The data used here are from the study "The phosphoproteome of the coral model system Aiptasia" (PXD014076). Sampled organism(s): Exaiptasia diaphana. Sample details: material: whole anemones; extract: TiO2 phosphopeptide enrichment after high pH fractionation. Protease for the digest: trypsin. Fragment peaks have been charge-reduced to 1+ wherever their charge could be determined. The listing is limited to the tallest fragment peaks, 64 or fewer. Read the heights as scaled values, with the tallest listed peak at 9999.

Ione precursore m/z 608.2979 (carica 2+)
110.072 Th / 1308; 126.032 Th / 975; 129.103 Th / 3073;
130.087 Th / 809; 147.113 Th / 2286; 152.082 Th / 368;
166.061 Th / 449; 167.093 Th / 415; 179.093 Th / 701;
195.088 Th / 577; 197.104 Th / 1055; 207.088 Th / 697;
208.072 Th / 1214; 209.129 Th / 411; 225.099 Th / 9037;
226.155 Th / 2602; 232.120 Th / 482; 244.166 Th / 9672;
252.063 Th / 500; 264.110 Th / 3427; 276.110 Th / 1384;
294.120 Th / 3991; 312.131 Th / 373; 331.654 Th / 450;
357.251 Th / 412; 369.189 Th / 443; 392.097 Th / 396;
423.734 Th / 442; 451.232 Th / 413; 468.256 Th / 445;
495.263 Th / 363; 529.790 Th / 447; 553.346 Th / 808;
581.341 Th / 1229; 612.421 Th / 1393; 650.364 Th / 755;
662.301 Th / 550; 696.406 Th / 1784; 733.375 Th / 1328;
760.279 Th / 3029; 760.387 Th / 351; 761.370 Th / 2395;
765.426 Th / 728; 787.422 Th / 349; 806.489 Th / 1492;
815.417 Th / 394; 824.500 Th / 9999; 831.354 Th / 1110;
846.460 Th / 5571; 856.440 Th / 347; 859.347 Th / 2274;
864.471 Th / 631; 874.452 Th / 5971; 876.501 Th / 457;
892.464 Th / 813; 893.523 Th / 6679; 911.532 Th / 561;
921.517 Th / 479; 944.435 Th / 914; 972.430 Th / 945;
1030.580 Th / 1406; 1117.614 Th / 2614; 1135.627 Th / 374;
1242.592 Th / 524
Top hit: SHS[Phospho]PDRVIPK [firm, 99%]
PTMs: phosphorylation on S3
Formula: C49H83N16O18P
Theoretical neutral mass: 1214.5809 Da
Error: +0.3 ppm
Explained intensity: 71%
Bonds covered: 7 of 9
Observed mass: 1214.581 Da
Residues whose order the peaks leave open: S1-H2, P4-D5
Annotated peaks: 110.072 = immonium H, 129.103 = y1-H2O+, 130.087 = y1-NH3+, 147.113 = y1+, 197.104 = a2+, 207.088 = b2-H2O+, 225.099 = b2+, 226.155 = y2-H2O+, 244.166 = y2+, 294.120 = b3-H3PO4+, 331.654 = b6-H3PO4++, 357.251 = y3+, 369.189 = internal PDR, 392.097 = b3+, 468.256 = internal PDRV, 581.341 = internal PDRVI, 612.421 = y5+, 662.301 = b6-H3PO4+, 760.279 = b6+, 761.370 = b7-H3PO4+, 806.489 = y7-H2O+, 824.500 = y7+, 831.354 = a7+, 859.347 = b7+, 874.452 = b8-H3PO4+, 893.523 = y8-H3PO4+, 944.435 = a8+, 972.430 = b8+, 1030.580 = y9-H3PO4+